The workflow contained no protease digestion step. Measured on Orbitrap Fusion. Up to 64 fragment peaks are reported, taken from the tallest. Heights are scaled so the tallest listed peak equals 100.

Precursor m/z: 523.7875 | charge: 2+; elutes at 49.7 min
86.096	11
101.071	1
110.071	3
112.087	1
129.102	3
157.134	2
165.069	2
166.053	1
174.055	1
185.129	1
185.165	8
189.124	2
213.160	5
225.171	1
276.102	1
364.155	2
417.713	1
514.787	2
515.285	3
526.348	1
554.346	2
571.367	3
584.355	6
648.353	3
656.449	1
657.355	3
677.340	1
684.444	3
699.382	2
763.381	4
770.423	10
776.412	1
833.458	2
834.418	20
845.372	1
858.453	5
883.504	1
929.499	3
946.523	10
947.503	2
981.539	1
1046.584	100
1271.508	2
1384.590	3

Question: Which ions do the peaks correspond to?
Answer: 86.096 (immonium L/I) | 112.087 (immonium R-NH3) | 185.165 (a2) | 189.124 (y2) | 213.160 (b2) | 417.713 (y8^2) | 514.787 (precursor-H2O^2) | 584.355 (y6-CH4SO) | 648.353 (y6) | 699.382 (y7-CH4SO) | 763.381 (y7) | 770.423 (y8-CH4SO) | 834.418 (y8) | 858.453 (b8) | 883.504 (y9-CH4SO) | 929.499 (y9-H2O) | 947.503 (y9)

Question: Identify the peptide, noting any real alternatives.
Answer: VLADM(+15.99)RGVGL
Conf.: almost certain

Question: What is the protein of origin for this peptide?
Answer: Testis-specific Y-encoded-like protein 2 (TSPYL2, Q9H2G4), residues 57 to 66.